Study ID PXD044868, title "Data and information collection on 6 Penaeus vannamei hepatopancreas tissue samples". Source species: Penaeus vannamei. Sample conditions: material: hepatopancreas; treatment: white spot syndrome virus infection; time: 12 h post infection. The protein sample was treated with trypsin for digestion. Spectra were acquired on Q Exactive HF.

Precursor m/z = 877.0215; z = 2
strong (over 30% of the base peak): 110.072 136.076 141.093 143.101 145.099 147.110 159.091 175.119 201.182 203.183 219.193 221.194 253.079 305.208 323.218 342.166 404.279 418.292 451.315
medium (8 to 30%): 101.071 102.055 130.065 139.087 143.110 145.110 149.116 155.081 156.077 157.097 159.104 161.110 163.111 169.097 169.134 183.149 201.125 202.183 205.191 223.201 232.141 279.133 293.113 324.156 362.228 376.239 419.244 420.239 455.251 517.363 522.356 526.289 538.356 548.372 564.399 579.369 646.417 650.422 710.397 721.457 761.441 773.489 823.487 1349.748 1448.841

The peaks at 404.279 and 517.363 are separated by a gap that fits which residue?
Taking the difference yields 113.084, in agreement with leucine or isoleucine (L/I), residue mass 113.084.

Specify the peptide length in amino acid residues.
Its length is 11 residues.

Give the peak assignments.
451.315 = y1+ +K[iTRAQ8plex]; 579.369 = y2+ +Q; 650.422 = y3+ +A; 721.457 = y4+ +A; 1349.748 = y10+; 404.279 = b1+ +[iTRAQ8plex]-V; 517.363 = b2+ +L; 646.417 = b3+ +E; 761.441 = b4+ +D; 101.071 = immonium Q; 102.055 = immonium E

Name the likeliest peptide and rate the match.
[iTRAQ8plex]-VLEDLASAAQK[iTRAQ8plex] (99%)

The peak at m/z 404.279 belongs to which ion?
It is b1+ at m/z 404.279: the first residue (V), charge 1+.

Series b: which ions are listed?
b1, b2, b3 and b4.

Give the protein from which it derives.
MICOS complex subunit MIC60 (C7M84_014156, A0A423SUD5), residues 237 to 247.